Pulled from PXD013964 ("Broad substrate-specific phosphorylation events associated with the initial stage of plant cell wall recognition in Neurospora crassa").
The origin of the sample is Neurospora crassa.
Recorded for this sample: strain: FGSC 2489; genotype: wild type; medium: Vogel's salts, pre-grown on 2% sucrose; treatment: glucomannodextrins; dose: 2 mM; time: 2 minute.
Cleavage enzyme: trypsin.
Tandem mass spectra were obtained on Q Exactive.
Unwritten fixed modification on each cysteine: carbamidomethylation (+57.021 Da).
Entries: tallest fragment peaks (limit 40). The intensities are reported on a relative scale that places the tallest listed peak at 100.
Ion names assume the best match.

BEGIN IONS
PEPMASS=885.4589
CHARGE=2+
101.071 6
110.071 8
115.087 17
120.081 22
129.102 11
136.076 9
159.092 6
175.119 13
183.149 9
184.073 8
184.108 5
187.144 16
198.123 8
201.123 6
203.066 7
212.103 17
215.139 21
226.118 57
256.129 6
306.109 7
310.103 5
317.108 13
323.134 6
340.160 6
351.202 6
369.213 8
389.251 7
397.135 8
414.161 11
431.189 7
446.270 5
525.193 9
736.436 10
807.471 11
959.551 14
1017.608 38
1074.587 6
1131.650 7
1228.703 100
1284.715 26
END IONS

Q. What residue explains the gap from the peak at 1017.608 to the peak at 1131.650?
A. A gap of 114.042 fits asparagine (N), residue mass 114.043.

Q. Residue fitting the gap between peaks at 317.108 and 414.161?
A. The observed gap, 97.053, agrees with the residue mass of proline (P), 97.053.

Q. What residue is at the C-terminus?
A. R = arginine.

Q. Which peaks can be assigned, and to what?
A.
mz,ion
175.119,y1
389.251,y3
736.436,y6
807.471,y7
1017.608,y9
1131.650,y10
1228.703,y11
203.066,b2
317.108,b3
414.161,b4
397.135,b4-17
525.193,b5-17
184.108,internal NP-28
187.144,internal TL-28
198.123,internal PQ-28
201.123,internal VT
212.103,internal NP
215.139,internal TL
226.118,internal PQ
340.160,internal NPQ
101.071,Imm-Q
120.081,Imm-F

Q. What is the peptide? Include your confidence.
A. SDNPQPNPLATFVTLR
Confidence in the match: confident, 99%

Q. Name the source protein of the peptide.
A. Isoflavone reductase (NCU07167, Q1K5W9), residues 277 to 292.

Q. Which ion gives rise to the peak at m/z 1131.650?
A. Peak at m/z 1131.650, assigned y10: the last 10 residues (NPLATFVTLR), charge 1+.